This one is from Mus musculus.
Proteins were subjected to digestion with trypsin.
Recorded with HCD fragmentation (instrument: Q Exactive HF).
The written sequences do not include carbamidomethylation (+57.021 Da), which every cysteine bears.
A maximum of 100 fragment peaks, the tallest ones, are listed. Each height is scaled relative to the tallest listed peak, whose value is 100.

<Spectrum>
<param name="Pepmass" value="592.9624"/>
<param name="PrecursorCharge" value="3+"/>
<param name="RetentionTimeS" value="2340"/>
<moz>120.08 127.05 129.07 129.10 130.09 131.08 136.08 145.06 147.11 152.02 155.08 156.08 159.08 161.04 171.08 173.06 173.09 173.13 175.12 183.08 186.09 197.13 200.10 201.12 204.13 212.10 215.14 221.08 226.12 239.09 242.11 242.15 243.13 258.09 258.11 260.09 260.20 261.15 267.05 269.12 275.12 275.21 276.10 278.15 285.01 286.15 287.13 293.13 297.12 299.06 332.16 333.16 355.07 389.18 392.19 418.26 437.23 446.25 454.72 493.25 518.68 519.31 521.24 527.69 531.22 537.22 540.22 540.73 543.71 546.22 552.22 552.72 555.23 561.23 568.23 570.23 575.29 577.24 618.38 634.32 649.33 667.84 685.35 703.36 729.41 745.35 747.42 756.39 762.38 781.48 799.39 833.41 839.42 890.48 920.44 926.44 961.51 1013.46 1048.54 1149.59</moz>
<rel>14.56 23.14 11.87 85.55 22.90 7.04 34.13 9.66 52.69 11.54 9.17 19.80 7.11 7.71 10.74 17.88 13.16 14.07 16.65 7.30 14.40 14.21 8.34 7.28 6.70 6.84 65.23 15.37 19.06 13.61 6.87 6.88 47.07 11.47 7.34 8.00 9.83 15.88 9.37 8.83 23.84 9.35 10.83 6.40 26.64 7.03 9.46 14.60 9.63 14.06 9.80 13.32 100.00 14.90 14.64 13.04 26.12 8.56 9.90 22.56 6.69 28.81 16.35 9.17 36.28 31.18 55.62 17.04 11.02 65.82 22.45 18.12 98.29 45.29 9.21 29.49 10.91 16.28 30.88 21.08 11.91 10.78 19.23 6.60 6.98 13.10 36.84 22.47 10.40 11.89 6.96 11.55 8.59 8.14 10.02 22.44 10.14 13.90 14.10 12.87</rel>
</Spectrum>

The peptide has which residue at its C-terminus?
K (lysine).

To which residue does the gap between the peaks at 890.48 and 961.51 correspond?
The residue mass of alanine (A) is 71.04, which matches the gap of 71.03.

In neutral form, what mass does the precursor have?
Computed: 1775.865 Da. Method: (m/z − 1.00728) × 3.

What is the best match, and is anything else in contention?
LEEAGGATSAQIEMNKK
Confidence: confident
Also possible: n/a

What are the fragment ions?
| m/z | ion |
|---|---|
| 129.10 | y1-H2O |
| 130.09 | y1-NH3 |
| 147.11 | y1 |
| 215.14 | a2 |
| 243.13 | b2 |
| 275.21 | y2 |
| 437.23 | y7-NH3++ |
| 575.29 | y10++ |
| 649.33 | y5 |
| 667.84 | y13++ |
| 703.36 | y14++ |
| 890.48 | y7 |
| 961.51 | y8 |
| 1048.54 | y9 |
| 1149.59 | y10 |

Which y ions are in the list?
y1, y2, y5, y7, y8, y9, y10, y13 and y14.